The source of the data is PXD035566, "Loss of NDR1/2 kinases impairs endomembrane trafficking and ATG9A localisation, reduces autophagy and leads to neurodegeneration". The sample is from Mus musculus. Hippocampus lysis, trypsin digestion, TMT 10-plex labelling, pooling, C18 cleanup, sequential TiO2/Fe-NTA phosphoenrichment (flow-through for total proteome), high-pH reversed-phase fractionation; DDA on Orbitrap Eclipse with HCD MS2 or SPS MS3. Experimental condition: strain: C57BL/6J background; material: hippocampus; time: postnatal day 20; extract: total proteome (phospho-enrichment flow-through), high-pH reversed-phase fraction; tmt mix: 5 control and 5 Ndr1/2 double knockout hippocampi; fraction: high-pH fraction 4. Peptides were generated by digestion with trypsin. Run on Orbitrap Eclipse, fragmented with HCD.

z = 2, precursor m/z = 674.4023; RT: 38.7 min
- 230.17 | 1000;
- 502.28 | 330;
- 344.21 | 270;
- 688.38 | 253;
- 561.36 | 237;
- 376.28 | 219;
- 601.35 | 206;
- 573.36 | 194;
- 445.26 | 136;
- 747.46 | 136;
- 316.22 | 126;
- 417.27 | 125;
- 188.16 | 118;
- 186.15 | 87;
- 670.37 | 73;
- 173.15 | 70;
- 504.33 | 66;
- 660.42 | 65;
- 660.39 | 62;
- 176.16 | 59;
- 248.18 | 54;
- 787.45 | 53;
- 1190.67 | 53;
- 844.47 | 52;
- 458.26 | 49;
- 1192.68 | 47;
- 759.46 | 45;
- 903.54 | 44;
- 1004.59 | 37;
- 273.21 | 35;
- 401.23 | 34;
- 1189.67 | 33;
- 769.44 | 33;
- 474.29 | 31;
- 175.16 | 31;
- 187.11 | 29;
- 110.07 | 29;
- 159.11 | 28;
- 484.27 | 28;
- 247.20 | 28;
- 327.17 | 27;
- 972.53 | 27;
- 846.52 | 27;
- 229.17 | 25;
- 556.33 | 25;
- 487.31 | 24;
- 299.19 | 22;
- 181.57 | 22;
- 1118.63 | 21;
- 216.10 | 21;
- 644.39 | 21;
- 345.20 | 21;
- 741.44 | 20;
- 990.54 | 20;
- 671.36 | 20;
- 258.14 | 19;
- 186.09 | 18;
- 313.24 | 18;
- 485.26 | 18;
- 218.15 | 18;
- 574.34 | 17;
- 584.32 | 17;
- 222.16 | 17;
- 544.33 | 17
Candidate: [+229.1629]-NTGVSVGQK[+229.1629]
Match confidence: very strong
Calculated monoisotopic mass: 1346.7924 Da; Explained intensity: 80%; Cleavages seen: 8 of 8; Precursor neutral mass: 1346.790 Da; Stretches of unproven order: none
Matched peaks: int. VS-28 at 159.11 | int. GQ at 186.09 | int. VS at 187.11 | whole tag at 230.17 | int. TGV at 258.14 | a1 at 316.22 | b1 at 344.21 | y1 at 376.28 | a2 at 417.27 | b2 at 445.26 | a3 at 474.29 | b3-18 at 484.27 | b3-17 at 485.26 | y2-17 at 487.31 | b3 at 502.28 | y2 at 504.33 | y3-17 at 544.33 | y3 at 561.36 | a4 at 573.36 | b4-17 at 584.32 | b4 at 601.35 | a5 at 660.39 | y4 at 660.42 | b5-18 at 670.37 | b5-17 at 671.36 | b5 at 688.38 | y5 at 747.46 | a6 at 759.46 | b6-18 at 769.44 | b6 at 787.45 | b7 at 844.47 | y6 at 846.52 | y7 at 903.54 | b8 at 972.53 | y8 at 1004.59